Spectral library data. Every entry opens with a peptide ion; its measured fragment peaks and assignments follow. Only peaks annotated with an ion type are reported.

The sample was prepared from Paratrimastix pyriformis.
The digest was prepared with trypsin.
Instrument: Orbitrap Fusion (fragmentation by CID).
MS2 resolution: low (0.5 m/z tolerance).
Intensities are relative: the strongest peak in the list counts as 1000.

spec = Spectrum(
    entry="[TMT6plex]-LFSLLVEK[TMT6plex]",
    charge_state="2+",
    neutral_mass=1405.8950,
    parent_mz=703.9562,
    ions={315.26: (232, "a1"), 343.27: (313, "b1"), 376.32: (826, "y1"), 462.38: (237, "a2"), 487.31: (109, "y2-H2O"), 490.23: (395, "b2"), 505.28: (748, "y2"), 549.39: (94, "a3"), 559.43: (77, "b3-H2O"), 577.33: (522, "b3"), 604.42: (783, "y3"), 672.45: (361, "b4-H2O"), 690.48: (605, "b4"), 691.53: (137, "b4 isotope"), 694.95: (604, "precursor-H2O^2"), 717.44: (739, "y4"), 718.32: (168, "y4 isotope"), 803.49: (868, "b5"), 830.54: (342, "y5"), 902.54: (553, "b6"), 903.45: (93, "b6 isotope"), 917.52: (698, "y6"), 1031.72: (515, "b7"), 1064.78: (1000, "y7")}
)
Confidence: 0.99